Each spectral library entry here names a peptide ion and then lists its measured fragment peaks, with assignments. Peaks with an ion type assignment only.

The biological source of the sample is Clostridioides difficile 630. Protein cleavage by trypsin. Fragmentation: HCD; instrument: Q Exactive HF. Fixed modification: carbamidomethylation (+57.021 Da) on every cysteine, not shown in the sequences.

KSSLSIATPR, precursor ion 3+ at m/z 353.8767
145.097 / 7 [internal-AT-28]
158.093 / 6 [y1-17]
173.093 / 6 [internal-AT]
173.129 / 15 [internal-SL-28]
175.119 / 36 [y1]
199.108 / 6 [b2-17]
201.123 / 4 [internal-SL]
214.120 / 6 [y4-17(2+)]
216.135 / 5 [b2]
243.140 / 5 [b5-18(2+)]
255.146 / 29 [y2-17]
270.146 / 5 [internal-ATP]
272.172 / 43 [y2]
285.156 / 6 [b3-18]
303.167 / 8 [b3]
373.222 / 31 [y3]
398.241 / 5 [b4-18]
416.252 / 15 [b4]
426.246 / 52 [y4-18]
444.257 / 100 [y4]
475.288 / 7 [a5]
485.273 / 28 [b5-18]
503.282 / 26 [b5]
539.331 / 5 [y5-18]
557.340 / 14 [y5]
588.374 / 3 [a6]
616.367 / 11 [b6]
626.368 / 5 [y6-18]
Posterior probability: 99%

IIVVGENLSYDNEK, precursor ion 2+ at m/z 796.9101
129.102 / 11 [y1-18]
130.086 / 6 [y1-17]
136.076 / 6 [imm. Y]
147.113 / 8 [y1]
171.149 / 18 [internal-VV-28]
185.165 / 6 [internal-IV-28]
199.144 / 7 [internal-VV]
199.181 / 81 [a2]
213.160 / 7 [internal-IV]
216.098 / 5 [internal-EN-28]
227.176 / 100 [b2]
228.135 / 2 [internal-NL]
244.093 / 2 [internal-EN]
256.165 / 2 [internal-VVG]
258.145 / 5 [y2-18]
276.154 / 2 [y2]
286.138 / 2 [internal-VGE]
301.114 / 5 [internal-GEN]
312.227 / 2 [internal-IVV]
315.166 / 2 [internal-NLS]
326.244 / 34 [b3]
373.172 / 2 [y3-17]
390.199 / 12 [y3]
400.182 / 2 [internal-VGEN]
414.198 / 2 [internal-GENL]
488.199 / 2 [y4-17]
505.227 / 16 [y4]
668.288 / 14 [y5]
708.389 / 2 [b7-17]
738.302 / 4 [y6-17]
755.321 / 29 [y6]
868.407 / 10 [y7]
982.449 / 12 [y8]
1111.498 / 6 [y9]
1151.490 / 5 [y10-17]
1168.512 / 43 [y10]
1250.544 / 2 [y11-17]
1267.584 / 26 [y11]
1366.653 / 14 [y12]
Posterior probability: 99%